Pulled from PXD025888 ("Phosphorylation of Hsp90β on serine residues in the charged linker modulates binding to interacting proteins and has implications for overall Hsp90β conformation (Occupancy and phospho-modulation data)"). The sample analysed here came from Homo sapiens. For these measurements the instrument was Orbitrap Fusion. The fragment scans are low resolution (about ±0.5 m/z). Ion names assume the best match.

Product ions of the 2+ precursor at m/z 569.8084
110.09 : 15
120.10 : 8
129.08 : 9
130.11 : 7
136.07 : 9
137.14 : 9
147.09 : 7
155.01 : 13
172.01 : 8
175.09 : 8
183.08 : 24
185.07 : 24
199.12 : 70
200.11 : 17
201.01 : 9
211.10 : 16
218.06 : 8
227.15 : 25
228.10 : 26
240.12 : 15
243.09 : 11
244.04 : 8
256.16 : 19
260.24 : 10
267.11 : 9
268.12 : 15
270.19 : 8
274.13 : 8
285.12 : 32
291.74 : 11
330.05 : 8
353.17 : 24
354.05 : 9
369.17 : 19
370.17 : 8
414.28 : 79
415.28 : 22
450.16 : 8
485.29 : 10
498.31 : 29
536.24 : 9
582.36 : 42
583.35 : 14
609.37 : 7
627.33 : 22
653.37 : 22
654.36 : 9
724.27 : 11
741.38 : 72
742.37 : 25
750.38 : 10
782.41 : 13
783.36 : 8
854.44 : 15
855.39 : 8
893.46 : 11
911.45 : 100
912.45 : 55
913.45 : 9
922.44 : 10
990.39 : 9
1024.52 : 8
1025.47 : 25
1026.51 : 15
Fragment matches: 185.07 -> y1 | 211.10 -> b2-17 | 228.10 -> b2 | 256.16 -> y2 | 267.11 -> b3-18 | 268.12 -> b3-17 | 285.12 -> b3 | 369.17 -> y3 | 498.31 -> y4 | 609.37 -> y5-18 | 627.33 -> y5 | 741.38 -> y6 | 742.37 -> y6 M+1 | 854.44 -> y7 | 893.46 -> y8-18 | 911.45 -> y8 | 912.45 -> y8 M+1 | 1025.47 -> y9 | 1026.51 -> y9 M+1
Possible identities:
1. LNGLNEEIAR(+10.01), 99%
Modifications: a heavy SILAC label on R10; Chemical formula: C41[13C]6H81N11[15N]4O17; Explained intensity: 44%; Bond coverage: 9 of 9; Neutral mass: 1137.602 Da; Residues the ladder does not order: none